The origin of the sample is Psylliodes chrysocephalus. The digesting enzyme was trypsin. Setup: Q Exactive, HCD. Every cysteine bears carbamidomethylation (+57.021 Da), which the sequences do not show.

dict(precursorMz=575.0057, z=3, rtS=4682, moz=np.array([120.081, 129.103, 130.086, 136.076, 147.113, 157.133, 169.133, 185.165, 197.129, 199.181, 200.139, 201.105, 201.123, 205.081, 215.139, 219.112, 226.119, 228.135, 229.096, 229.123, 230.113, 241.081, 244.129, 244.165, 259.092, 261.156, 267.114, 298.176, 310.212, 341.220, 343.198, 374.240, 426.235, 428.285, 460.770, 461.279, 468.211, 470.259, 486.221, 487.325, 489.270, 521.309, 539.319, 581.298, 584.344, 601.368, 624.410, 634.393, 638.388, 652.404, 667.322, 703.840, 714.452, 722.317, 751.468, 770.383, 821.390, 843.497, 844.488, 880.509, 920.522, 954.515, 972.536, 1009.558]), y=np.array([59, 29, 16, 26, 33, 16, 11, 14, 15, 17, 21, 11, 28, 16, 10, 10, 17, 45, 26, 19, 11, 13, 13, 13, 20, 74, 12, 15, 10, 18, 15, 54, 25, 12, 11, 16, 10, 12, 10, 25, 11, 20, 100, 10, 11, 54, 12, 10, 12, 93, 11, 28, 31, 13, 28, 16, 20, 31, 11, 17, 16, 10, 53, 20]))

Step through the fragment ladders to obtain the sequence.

A neutral mass of 1721.995 Da follows from the precursor at m/z 575.0057 with charge 3+.

y ladder from the C-terminus, baseline water + proton = 19.018:
y1 147.113: +128.095 = K
y2 261.156: +114.043 = N
y3 374.240: +113.084 = L/I
y4 487.325: +113.085 = L/I
y5 601.368: +114.043 = N
y6 714.452: +113.084 = L/I
y7 843.497: +129.045 = E
y8 972.536: +129.039 = E
Delta mass, final y ion to intact peptide (MH+): 750.47 = a gap that this step does not resolve

The b series is read from the N-terminus and starts from a proton (1.007):
b 310.212: +309.205 = a gap that this step does not resolve
b 539.319: +229.107 = a gap that may be Q + T (this step gives no order)
b 652.404: +113.085 = L/I
b 751.468: +99.064 = V
b 880.509: +129.041 = E
b 1009.558: +129.049 = E

What the steps support is [309.205 Da][229.107 Da]LVEELNLLNK; they leave the rest open. L = Leu or Ile.

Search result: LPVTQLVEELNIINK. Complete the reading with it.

309.205 = LPV (calculated 309.205)
229.107 = TQ (calculated 229.106)
Whole peptide: calculated 1721.993 Da, measured 1721.995.

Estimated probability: 99%
Fragment annotation: {"y1-H2O": 129.103, "y1-NH3": 130.086, "y1": 147.113, "int(PV-CO)": 169.133, "int(PV)": 197.129, "int(LN-CO)": 200.139, "int(VT)": 201.123, "int(LN)": 228.135, "int(TQ)": 230.113, "int(EE-H2O)": 241.081, "y2-NH3": 244.129, "y4^2": 244.165, "int(EE)": 259.092, "y2": 261.156, "int(PVT)": 298.176, "b3": 310.212, "int(QLV)": 341.220, "int(TQL)": 343.198, "y3": 374.240, "int(PVTQ)": 426.235, "int(QLVE)": 470.259, "int(EELN)": 486.221, "y4": 487.325, "b5-H2O": 521.309, "b5": 539.319, "y5-NH3": 584.344, "y5": 601.368, "a6": 624.410, "b6-H2O": 634.393, "int(PVTQLV)": 638.388, "b6": 652.404, "y6": 714.452, "b7": 751.468, "y7": 843.497, "b8": 880.509, "y8": 972.536, "b9": 1009.558}